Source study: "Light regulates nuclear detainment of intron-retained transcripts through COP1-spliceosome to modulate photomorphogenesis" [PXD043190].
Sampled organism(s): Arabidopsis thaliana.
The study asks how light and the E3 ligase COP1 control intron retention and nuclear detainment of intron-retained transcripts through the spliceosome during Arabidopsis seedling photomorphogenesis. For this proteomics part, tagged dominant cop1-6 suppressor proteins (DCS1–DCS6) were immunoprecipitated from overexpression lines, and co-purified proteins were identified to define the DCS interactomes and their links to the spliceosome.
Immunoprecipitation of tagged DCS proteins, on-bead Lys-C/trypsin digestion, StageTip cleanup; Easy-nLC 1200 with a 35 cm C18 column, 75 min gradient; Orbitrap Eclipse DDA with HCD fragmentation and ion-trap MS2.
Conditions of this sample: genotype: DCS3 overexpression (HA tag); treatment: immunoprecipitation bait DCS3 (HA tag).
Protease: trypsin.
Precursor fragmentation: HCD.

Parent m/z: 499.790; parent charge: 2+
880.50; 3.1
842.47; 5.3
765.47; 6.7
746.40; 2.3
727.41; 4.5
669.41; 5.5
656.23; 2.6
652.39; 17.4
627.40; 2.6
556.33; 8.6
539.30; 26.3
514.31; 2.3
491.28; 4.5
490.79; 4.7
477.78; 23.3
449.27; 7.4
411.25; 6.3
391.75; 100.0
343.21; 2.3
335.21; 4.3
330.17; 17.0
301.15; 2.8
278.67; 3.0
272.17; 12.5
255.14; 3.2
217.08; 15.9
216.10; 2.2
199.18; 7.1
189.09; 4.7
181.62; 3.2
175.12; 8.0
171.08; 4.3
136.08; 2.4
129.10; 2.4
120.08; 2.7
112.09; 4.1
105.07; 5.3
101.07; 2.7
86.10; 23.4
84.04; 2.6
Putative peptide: TDLLQRPR - toss-up, 45% or DTLLQRPR - long shot, 25%
Two adjacent residues could be the other way round.
Fragment annotation under the best match:
ion	m/z
y1	175.12
y2	272.17
y4	556.33
y4++	278.67
y5	669.41
y5++	335.21
y6++	391.75
y7++	449.27
b2	217.08
b3	330.17
b6	727.41
y2-NH3	255.14
y3-NH3	411.25
y4-NH3	539.30
y5-NH3	652.39
y6-NH3	765.47
y7-NH3	880.50
a2	189.09
p-H2O++	490.79
p-NH3++	491.28
Imm-Q-NH3	84.04
Imm-L/I	86.10
Imm-Q	101.07
Imm-R-NH3	112.09